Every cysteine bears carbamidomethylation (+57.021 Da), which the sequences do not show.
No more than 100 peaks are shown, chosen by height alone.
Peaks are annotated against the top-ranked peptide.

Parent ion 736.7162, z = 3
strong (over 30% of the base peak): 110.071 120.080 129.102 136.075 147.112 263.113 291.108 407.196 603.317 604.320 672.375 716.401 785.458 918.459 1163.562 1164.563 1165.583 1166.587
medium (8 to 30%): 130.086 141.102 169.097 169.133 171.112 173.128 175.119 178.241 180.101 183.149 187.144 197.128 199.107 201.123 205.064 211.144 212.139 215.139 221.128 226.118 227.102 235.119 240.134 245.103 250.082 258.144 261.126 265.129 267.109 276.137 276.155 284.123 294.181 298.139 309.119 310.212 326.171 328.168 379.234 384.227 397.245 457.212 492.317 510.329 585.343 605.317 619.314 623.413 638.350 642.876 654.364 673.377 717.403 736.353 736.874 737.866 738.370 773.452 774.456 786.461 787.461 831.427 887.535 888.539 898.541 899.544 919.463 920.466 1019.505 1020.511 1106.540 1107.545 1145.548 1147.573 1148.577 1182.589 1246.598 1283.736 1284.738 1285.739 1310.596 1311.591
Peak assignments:
147.112,y1
276.155,y2
407.196,y3
603.317,y5
716.401,y6
831.427,y7
918.459,y8
1019.505,y9
1106.540,y10
1163.562,y11
1310.596,y12
276.137,b2
585.343,b5
672.375,b6
785.458,b7
898.541,b8
129.102,y1-H2O
130.086,y1-NH3
258.144,y2-H2O
1145.548,y11-H2O
1246.598,y12-CH4SO
212.139,b2-CH4SO
654.364,b6-H2O
384.227,b7-H2O 2+
310.212,internal PLV
326.171,internal DLP
328.168,internal PVM
397.245,internal PLVS
457.212,internal PVME
510.329,internal PLVSI
623.413,internal PLVSII
604.320,y5 13C
605.317,y5 13C2
673.377,b6 13C
717.403,y6 13C
786.461,b7 13C
787.461,b7 13C2
899.544,b8 13C
919.463,y8 13C
920.466,y8 13C2
1020.511,y9 13C
1107.545,y10 13C
1164.563,y11 13C
1311.591,y12 13C
Proposed peptide: M[Oxidation]KPLVSIIM[Oxidation]GSTSDLPVMEK
Probability: 99%
Mods: oxidation on M1 and oxidation on M9 | Elemental formula: C95H166N22O31S3 | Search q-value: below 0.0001 | Protein: N5-carboxyaminoimidazole ribonucleotide mutase (purE, A0A2M8TVV9) | Protein's organism: Prevotella intermedia | Observed mass: 2207.127 Da

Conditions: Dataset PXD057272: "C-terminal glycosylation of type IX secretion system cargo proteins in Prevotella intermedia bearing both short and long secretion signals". The sample was taken from Prevotella intermedia ATCC 25611 = DSM 20706. Sample conditions: strain: ATCC 25611; medium: brain-heart infusion and tryptic soy broth with hemin, vitamin K and cysteine; time: 24 h growth. The protein sample was treated with trypsin for digestion. The experiment used Orbitrap Fusion Lumos as its mass spectrometer.